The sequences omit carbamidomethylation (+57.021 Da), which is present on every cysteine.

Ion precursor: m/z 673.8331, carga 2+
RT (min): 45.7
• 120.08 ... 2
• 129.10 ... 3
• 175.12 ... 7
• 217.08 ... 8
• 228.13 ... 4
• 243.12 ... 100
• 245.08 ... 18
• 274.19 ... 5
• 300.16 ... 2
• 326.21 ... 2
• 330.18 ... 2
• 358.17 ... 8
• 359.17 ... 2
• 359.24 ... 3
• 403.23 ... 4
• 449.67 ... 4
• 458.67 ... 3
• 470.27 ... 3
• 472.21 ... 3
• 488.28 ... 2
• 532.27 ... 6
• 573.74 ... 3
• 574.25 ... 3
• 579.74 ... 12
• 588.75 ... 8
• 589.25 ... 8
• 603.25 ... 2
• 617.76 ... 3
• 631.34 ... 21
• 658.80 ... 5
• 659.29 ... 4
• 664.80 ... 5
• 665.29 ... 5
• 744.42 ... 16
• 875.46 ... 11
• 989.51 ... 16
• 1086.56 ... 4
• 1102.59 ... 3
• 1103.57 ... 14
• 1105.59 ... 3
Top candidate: DELNMIVEEVR
ID confidence: 99%
PTMs: none; Mass error: -2.3 ppm; Backbone bonds with an ion: 9 of 10; Measured neutral mass: 1345.652 Da
Marked peaks:
175.12 → y1
274.19 → y2
403.23 → y3
532.27 → y4
631.34 → y5
744.42 → y6
875.46 → y7
989.51 → y8
1102.59 → y9
245.08 → b2
472.21 → b4
603.25 → b5
217.08 → a2

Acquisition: The sample: run type: standard. Ions fragmented via HCD. The sample consists of synthetic peptides.